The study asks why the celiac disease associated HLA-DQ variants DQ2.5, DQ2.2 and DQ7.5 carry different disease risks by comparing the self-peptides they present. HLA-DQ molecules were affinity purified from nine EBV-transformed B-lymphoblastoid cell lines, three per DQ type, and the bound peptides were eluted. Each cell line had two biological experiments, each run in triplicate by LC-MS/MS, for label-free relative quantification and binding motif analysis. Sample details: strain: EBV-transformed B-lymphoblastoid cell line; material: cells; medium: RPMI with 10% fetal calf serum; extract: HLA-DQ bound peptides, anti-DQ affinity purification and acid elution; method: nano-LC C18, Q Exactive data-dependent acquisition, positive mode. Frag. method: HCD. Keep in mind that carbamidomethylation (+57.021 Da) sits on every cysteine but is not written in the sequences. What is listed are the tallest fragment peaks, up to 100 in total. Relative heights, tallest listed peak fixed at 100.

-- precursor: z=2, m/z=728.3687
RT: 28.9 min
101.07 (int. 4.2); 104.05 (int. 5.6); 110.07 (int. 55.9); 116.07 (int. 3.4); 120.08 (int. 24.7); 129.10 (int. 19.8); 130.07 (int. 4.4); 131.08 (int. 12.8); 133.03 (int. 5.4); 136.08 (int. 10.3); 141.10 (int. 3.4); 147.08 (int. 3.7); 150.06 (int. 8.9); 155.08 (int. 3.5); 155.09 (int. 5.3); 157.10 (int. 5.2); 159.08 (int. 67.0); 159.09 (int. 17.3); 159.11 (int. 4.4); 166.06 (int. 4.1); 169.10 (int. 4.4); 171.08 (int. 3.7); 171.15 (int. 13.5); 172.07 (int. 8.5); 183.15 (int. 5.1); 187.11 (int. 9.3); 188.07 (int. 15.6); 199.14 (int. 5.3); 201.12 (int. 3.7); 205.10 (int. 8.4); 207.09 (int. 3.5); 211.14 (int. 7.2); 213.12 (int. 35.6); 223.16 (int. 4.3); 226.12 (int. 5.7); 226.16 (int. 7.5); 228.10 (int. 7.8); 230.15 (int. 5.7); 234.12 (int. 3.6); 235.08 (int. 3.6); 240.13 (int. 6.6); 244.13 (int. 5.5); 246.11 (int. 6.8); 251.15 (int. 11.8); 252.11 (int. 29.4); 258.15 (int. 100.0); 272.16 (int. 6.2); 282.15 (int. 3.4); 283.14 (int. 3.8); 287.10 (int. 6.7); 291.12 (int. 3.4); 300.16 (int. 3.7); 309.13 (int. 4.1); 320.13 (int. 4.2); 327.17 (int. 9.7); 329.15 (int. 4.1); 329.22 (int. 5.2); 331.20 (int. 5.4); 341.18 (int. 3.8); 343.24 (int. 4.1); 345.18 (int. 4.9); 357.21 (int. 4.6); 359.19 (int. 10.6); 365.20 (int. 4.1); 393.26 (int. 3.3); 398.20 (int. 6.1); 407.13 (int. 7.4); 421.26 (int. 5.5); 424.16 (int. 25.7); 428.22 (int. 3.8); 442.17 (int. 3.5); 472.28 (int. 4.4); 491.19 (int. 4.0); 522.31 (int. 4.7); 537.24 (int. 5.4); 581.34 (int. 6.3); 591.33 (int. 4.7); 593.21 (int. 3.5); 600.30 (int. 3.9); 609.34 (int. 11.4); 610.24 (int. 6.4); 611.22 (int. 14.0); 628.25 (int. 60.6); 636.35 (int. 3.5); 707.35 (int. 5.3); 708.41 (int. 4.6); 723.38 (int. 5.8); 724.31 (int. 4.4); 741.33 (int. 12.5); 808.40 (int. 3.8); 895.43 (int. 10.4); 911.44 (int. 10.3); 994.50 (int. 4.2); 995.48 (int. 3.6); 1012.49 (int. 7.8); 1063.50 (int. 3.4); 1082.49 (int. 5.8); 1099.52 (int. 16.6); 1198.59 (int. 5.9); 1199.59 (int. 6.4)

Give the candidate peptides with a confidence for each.
TGVVSTGLIHNGDW - firm

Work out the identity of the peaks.
205.10 y1; 320.13 y2; 491.19 y4; 628.25 y5; 741.33 y6; 911.44 y8; 1012.49 y9; 1099.52 y10; 1198.59 y11; 159.08 b2; 258.15 b3; 357.21 b4; 610.24 y5-H2O; 611.22 y5-NH3; 724.31 y6-NH3; 1082.49 y10-NH3; 240.13 b3-H2O; 131.08 a2; 230.15 a3; 329.22 a4; 129.10 internal GV-CO; 157.10 internal GV; 159.11 internal VS-CO; 169.10 internal VS-H2O; 171.15 internal VV-CO; 172.07 internal NG; 187.11 internal VS; 199.14 internal VV; 223.16 internal IH-CO; 228.10 internal STG-H2O; 246.11 internal STG; 251.15 internal IH; 252.11 internal HN; 272.16 internal TGL; 287.10 internal NGD; 309.13 internal HNG; 345.18 internal VSTG; 359.19 internal STGL; 365.20 internal IHN; 421.26 internal GLIH; 424.16 internal HNGD; 110.07 imm(H); 159.09 imm(W); 1199.59 y11 isotope

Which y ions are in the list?
y1, y2, y4, y5, y6, y8, y9, y10 and y11.

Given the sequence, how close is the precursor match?
m/z (calc) = 728.3650; error = +5.1 ppm.